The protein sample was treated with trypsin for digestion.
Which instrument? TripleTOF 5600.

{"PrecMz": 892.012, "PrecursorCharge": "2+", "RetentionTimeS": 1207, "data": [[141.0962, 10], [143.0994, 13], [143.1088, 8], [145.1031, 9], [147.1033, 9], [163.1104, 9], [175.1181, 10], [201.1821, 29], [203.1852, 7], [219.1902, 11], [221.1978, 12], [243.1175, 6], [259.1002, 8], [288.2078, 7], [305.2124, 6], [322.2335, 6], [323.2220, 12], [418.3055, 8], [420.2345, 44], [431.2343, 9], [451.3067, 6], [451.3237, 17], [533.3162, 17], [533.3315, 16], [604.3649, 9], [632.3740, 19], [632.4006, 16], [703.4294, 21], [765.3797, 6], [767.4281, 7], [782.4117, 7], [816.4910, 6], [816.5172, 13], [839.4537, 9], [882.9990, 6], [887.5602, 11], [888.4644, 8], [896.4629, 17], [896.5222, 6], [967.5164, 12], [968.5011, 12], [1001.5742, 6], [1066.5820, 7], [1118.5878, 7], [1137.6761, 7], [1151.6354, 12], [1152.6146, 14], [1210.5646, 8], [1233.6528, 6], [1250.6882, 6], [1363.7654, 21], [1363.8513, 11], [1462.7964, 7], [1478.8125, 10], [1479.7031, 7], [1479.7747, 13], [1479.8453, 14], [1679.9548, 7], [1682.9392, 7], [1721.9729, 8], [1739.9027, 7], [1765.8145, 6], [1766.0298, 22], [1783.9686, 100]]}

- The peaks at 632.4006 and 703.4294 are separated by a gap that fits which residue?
  The spacing of 71.0288 matches alanine (A), whose residue mass is 71.0371.

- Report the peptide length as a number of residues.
  The peptide has 15 residues.

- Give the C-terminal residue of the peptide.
  Arginine, R.

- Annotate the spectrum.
  175.1181 = y1, 431.2343 = y4, 782.4117 = y7, 839.4537 = y8, 896.4629 = y9, 967.5164 = y10, 1151.6354 = y12, 1250.6882 = y13, 1363.7654 = y14, 420.2345 = b1, 533.3162 = b2, 632.4006 = b3, 703.4294 = b4, 816.5172 = b5, 887.5602 = b6, 1001.5742 = b8, 1233.6528 = y13-NH3, 882.9990 = precursor-H2O++, 305.2124 = intact tag

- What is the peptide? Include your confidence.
  1. (itraq8)-DLVALAGGHTIGQAR 99%

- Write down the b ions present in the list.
  b1, b2, b3, b4, b5, b6 and b8.

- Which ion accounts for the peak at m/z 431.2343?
  m/z 431.2343 is labelled y4, which refers to the last 4 residues (GQAR), charge 1+.

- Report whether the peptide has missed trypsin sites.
  No.

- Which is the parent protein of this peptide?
  Peroxidase (Ahy_A10g048712, A0A445B5N9), residues 182 to 196 (not unique: other genes encoding it, 1).